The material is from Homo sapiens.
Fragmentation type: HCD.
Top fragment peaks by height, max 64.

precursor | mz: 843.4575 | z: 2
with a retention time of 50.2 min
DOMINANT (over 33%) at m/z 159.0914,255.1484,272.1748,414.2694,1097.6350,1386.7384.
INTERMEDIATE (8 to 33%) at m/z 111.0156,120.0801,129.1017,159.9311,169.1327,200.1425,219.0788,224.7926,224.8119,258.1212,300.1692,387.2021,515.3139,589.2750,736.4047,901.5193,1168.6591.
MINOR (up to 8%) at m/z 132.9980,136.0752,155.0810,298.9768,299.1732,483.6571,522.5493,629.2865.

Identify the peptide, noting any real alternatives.
#1 WLSMAPVSWITPGLK 99%

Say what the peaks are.
- 129.1017: y1-18
- 155.0810: internal-PG
- 159.0914: Imm-W
- 219.0788: internal-SM
- 272.1748: a2
- 300.1692: b2
- 387.2021: b3
- 414.2694: y4
- 515.3139: y5
- 589.2750: b5
- 901.5193: y8
- 1097.6350: y10
- 1168.6591: y11
- 1386.7384: y13

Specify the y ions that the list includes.
y4, y5, y8, y10, y11 and y13.